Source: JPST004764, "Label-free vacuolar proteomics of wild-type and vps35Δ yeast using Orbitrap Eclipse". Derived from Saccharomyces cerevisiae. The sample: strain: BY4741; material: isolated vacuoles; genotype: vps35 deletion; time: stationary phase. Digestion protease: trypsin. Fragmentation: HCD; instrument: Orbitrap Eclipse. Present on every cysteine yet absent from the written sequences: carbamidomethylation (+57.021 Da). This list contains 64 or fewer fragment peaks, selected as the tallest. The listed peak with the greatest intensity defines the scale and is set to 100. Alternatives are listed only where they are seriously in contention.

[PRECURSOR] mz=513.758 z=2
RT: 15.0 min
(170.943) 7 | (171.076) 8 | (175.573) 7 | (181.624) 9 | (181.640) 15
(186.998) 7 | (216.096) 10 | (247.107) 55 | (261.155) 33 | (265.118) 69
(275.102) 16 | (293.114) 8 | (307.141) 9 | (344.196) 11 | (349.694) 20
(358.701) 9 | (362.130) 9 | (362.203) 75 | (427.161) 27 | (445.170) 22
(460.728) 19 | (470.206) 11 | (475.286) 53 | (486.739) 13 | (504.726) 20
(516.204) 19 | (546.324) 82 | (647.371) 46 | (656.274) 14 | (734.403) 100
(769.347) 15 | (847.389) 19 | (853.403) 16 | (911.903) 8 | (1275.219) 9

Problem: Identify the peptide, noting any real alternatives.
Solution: EYSTAITGGK [almost certain]

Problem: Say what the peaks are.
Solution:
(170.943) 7 ? | (171.076) 8 ? | (175.573) 7 ? | (181.624) 9 ? | (181.640) 15 ?
(186.998) 7 ? | (216.096) 10 internal TGG | (247.107) 55 ? | (261.155) 33 y(3) | (265.118) 69 a(2)
(275.102) 16 b(2)-18 | (293.114) 8 b(2) | (307.141) 9 ? | (344.196) 11 y(4)-18 | (349.694) 20 ?
(358.701) 9 y(8)-18^2 | (362.130) 9 b(3)-18 | (362.203) 75 y(4) | (427.161) 27 ? | (445.170) 22 ?
(460.728) 19 ? | (470.206) 11 ? | (475.286) 53 y(5) | (486.739) 13 ? | (504.726) 20 ?
(516.204) 19 ? | (546.324) 82 y(6) | (647.371) 46 y(7) | (656.274) 14 ? | (734.403) 100 y(8)
(769.347) 15 ? | (847.389) 19 ? | (853.403) 16 ? | (911.903) 8 ? | (1275.219) 9 ?

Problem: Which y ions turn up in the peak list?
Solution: y3, y4, y5, y6, y7 and y8.

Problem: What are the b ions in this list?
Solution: b2.

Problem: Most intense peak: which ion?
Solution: Identity of m/z 734.403: y(8) - the last 8 residues (STAITGGK), charge 1+.